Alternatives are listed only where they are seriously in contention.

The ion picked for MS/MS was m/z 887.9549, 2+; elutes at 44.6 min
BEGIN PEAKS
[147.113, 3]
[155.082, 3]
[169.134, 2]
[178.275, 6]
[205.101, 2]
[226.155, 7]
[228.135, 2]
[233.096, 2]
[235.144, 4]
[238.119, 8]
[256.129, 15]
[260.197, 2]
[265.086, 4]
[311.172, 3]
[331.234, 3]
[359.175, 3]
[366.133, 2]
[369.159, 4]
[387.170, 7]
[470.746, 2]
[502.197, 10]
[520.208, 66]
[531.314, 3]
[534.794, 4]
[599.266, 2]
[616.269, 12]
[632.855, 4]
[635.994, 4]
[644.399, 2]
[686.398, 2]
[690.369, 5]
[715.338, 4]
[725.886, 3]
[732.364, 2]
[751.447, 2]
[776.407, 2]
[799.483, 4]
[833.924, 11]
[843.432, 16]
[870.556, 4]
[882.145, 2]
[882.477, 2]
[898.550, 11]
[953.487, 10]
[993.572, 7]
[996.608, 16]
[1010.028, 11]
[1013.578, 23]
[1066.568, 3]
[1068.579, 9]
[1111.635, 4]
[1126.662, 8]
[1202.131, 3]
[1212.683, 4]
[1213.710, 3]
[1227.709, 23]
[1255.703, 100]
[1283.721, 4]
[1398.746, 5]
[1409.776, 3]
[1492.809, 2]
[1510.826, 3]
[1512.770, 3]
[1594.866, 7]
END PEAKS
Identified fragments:
mz,ion
1255.703,b(11)
520.208,y(5)
1227.709,a(11)
1013.578,b(9)
256.129,internal-PGT
898.550,b(8)
502.197,y(5)-H2O
1126.662,b(10)
238.119,internal-PGT-H2O
387.170,internal-PGTM
870.556,a(8)
235.144,a(2)
799.483,b(7)
265.086,y(2)
155.082,internal-PG
1512.770,y(14)
1510.826,b(14)
1409.776,b(13)
233.096,internal-TM
686.398,b(6)
366.133,y(3)
205.101,internal-TM-CO
1492.809,b(14)-H2O
Assignment: YVPRAVLVDLEPGTMD
Match probability: 0.99
Mods: none
Error: -1.1 ppm
Specificity: one end was not made by the enzyme

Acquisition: Species listed for the study: Homo sapiens and Mus musculus. The sample: genotype: JMJD5 catalytically dead mutant. Digested with trypsin. Instrument: Orbitrap Fusion Lumos, HCD.